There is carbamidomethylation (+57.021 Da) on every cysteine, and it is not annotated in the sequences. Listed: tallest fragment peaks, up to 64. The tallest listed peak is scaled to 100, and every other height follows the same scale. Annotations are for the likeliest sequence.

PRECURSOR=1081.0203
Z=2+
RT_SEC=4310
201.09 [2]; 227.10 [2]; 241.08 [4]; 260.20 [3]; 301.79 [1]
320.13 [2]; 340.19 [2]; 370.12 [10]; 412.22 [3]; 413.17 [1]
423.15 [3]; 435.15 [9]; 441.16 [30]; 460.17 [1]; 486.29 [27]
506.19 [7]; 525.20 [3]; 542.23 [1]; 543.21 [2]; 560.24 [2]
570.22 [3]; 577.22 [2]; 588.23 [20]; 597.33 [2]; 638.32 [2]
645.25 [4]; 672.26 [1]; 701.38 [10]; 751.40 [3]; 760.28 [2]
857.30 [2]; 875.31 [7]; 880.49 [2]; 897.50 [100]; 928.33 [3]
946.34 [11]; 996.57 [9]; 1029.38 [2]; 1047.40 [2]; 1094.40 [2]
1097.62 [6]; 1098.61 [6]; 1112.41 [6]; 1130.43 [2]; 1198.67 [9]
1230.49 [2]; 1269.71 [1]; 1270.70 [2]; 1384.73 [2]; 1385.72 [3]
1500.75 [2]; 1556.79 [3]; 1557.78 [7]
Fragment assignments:
| m/z | ion |
|---|---|
| 260.20 | y2 +LK |
| 486.29 | y4 +PE |
| 701.38 | y6 +SQ |
| 897.50 | y8 +PV |
| 996.57 | y9 +V |
| 1097.62 | y10 +T |
| 1198.67 | y11 +T |
| 1269.71 | y12 +A |
| 1384.73 | y13 +D |
| 1556.79 | y15 +GD |
| 597.33 | y5-NH3 |
| 241.08 | b2-NH3 |
| 370.12 | b3-NH3 |
| 441.16 | b4-NH3 |
| 588.23 | b5-NH3 |
| 645.25 | b6-NH3 |
| 760.28 | b7-NH3 |
| 875.31 | b8-NH3 |
| 946.34 | b9-NH3 |
| 1047.40 | b10-NH3 |
| 201.09 | int(EA) |
| 227.10 | int(PE) |
| 320.13 | int(FGD) |
| 340.19 | int(PEL) |
| 412.22 | int(PVSQ) |
| 435.15 | int(FGDD) |
| 638.32 | int(PVSQPE) |
Call: QEEAFGDDATTVPVSQPELK
Confidence: confident
Other candidates: n/a
Mods: none
Formula: C93H145N23O36
Theoretical neutral mass: 2160.0223 Da
Cleavages seen: 10 of 19
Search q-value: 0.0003
Species: Sordaria macrospora
Order not fixed by the main ion series: Q1-F5, G6-D7, P13-V14, S15-Q16, P17-E18, L19-K20

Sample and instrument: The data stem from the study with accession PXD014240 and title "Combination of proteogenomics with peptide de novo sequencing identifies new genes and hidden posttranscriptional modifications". The sample comes from Sordaria macrospora. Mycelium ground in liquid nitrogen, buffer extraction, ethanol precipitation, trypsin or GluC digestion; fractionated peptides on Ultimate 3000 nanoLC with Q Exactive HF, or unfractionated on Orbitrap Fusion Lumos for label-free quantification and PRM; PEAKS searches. Sample details: strain: R19027 (wild type); genotype: wild type; genome: PRJNA391581; material: mycelium; time: 7 days; medium: BMM liquid medium; method: trypsin digestion, pH 8. The peptides come from proteins digested with trypsin.